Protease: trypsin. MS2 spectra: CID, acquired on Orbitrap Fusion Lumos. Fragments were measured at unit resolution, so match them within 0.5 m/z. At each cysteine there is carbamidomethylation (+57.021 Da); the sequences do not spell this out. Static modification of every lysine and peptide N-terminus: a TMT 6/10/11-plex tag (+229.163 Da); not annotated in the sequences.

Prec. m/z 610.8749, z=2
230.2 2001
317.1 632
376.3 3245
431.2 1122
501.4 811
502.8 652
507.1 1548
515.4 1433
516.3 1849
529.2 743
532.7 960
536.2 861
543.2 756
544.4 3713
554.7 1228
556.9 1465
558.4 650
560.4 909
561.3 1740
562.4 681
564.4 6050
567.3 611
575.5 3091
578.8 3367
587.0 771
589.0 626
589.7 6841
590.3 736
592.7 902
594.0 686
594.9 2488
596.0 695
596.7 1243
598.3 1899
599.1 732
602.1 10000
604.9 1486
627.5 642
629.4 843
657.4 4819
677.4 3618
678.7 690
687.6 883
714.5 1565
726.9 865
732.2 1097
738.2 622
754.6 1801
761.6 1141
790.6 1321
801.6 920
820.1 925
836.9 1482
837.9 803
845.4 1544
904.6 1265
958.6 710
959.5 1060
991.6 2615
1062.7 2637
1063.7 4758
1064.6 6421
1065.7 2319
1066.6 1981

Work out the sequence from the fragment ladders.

Given a precursor m/z of 610.8749 and a charge of 2+, the neutral mass equals 1219.735 Da.

y ladder as read from the C-terminus, with water plus a proton (19.018) as the base:
y1 376.3: +357.3 = K(+229.16)
y3 564.4: +188.1 = possibly G + M, or S + T (order not shown)
y4 677.4: +113.0 = L/I
y5 790.6: +113.2 = L/I
y6 904.6: +114.0 = N
Step from the last y ion to MH+: 316.1 = S with the terminal +229.16

From a start of one proton (1.007), the b ions read from the N-terminal end:
b1 317.1: +316.1 = S with the terminal +229.16
b2 431.2: +114.1 = N
b3 544.4: +113.2 = L/I
b4 657.4: +113.0 = L/I
b5 714.5: +57.1 = G
b6 845.4: +130.9 = M
Final b -> MH+ less water: 357.3 = K(+229.16)

The assignment is SNLLGMK, and calculation gives its mass as 1219.736 Da. The mass differences alone cannot distinguish L from I.

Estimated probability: 99%
Assignments: [(317.1, "b1"), (376.3, "y1"), (431.2, "b2"), (516.3, "a3"), (544.4, "b3"), (564.4, "y3"), (602.1, "precursor-H2O 2+"), (629.4, "a4"), (657.4, "b4"), (677.4, "y4"), (714.5, "b5"), (790.6, "y5"), (845.4, "b6"), (904.6, "y6")]